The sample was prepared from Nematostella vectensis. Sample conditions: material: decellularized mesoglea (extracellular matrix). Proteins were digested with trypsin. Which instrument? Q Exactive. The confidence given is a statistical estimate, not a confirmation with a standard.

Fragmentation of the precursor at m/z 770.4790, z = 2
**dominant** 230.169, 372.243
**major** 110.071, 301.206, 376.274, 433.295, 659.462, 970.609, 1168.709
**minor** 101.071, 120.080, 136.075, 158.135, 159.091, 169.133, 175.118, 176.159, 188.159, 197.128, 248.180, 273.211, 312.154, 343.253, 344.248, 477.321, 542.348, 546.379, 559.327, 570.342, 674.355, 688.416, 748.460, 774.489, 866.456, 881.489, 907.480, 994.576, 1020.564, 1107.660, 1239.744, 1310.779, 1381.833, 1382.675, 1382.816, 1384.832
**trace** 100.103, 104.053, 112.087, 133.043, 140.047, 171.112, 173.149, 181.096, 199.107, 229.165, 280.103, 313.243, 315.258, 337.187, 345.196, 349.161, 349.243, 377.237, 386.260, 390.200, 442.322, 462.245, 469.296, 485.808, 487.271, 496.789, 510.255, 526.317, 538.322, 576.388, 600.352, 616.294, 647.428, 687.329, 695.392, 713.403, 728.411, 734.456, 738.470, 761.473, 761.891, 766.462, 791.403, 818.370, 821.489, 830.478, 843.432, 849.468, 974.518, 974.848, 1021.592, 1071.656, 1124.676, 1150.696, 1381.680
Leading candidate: (+229.16)-AAPTPVDLLGK(+229.16)
Estimated probability: 0.99
Modifications: a TMT 6/10/11-plex tag on the N-terminus and a TMT 6/10/11-plex tag on K11
Elemental formula: C65[13C]8H124N14[15N]2O19
Mass error: -0.2 ppm
Intensity explained: 60%
Backbone bonds with an ion: 9 of 10
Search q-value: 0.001
Source protein: VWFA domain-containing protein (NEMVEDRAFT_v1g245503, A7SIL2)
Protein positions: 72-82
Protein's organism: Nematostella vectensis
Neutral mass: 1538.943 Da
Order not fixed by the main ion series: P5-V6
Interpreted peaks: 169.133: internal-PV-28, 171.112: internal-LG, 181.096: internal-PT-18, 197.128: internal-PV, 199.107: internal-PT, 230.169: tag ion, 273.211: a(1), 301.206: b(1), 312.154: internal-PVD, 344.248: a(2), 372.243: b(2), 376.274: y(1), 433.295: y(2), 469.296: b(3), 485.808: y(7)^2, 510.255: internal-PTPVD, 538.322: internal-PVDLL, 542.348: a(4), 546.379: y(3), 570.342: b(4), 659.462: y(4), 738.470: a(6), 761.473: precursor-18^2, 766.462: b(6), 774.489: y(5), 881.489: b(7), 970.609: y(7), 994.576: b(8), 1071.656: y(8), 1107.660: b(9), 1150.696: y(9)-18, 1168.709: y(9), 1239.744: y(10)